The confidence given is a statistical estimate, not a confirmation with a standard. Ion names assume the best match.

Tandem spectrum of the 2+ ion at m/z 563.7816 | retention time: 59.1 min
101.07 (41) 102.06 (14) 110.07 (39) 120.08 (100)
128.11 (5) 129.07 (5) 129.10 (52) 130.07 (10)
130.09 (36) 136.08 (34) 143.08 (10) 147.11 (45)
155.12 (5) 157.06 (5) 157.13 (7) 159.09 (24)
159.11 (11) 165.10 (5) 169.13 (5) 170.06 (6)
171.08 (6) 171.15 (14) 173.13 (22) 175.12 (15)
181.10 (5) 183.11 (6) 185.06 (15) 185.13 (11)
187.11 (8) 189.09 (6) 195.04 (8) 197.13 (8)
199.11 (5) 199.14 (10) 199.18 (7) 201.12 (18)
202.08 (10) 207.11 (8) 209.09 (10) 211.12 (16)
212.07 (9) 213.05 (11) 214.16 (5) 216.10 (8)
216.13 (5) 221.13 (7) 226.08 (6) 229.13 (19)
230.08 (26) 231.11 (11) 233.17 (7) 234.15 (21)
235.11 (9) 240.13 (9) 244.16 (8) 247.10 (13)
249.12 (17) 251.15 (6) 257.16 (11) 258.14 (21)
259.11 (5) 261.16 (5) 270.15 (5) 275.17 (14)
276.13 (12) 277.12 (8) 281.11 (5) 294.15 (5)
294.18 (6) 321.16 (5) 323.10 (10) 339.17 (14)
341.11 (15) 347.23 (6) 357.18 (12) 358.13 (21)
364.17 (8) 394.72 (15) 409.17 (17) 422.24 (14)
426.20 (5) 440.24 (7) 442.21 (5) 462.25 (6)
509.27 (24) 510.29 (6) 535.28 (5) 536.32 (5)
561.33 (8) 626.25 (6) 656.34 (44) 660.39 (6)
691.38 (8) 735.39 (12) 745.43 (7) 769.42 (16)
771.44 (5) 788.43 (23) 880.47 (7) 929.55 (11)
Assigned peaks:
| m/z | ion |
|---|---|
| 101.07 | immonium Q |
| 120.08 | immonium F |
| 129.10 | y1-H2O+ |
| 130.09 | y1-NH3+ |
| 147.11 | y1+ |
| 202.08 | a2+ |
| 212.07 | b2-H2O+ |
| 213.05 | b2-NH3+ |
| 230.08 | b2+ |
| 257.16 | y2-H2O+ |
| 258.14 | y2-NH3+ |
| 275.17 | y2+ |
| 341.11 | b3-NH3+ |
| 358.13 | b3+ |
| 422.24 | y3+ |
| 440.24 | y7-H2O++ |
| 509.27 | y4+ |
| 656.34 | y5+ |
| 769.42 | y6+ |
Sequences that fit: {"DNQIFSFQK": "99%"}
Modified residues: none
Molecular formula: C51H75N13O16
Calculated monoisotopic mass: 1125.5455 Da
Bond coverage: 7 of 8
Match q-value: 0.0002
From protein: Zinc-finger protein at 72D, isoform B (Zn72D, Q86BI3)
Position in protein: 558-566
Neutral mass: 1125.549 Da

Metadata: Sample origin: Drosophila melanogaster. The peptides come from proteins digested with trypsin. Run on Q Exactive, fragmented with HCD.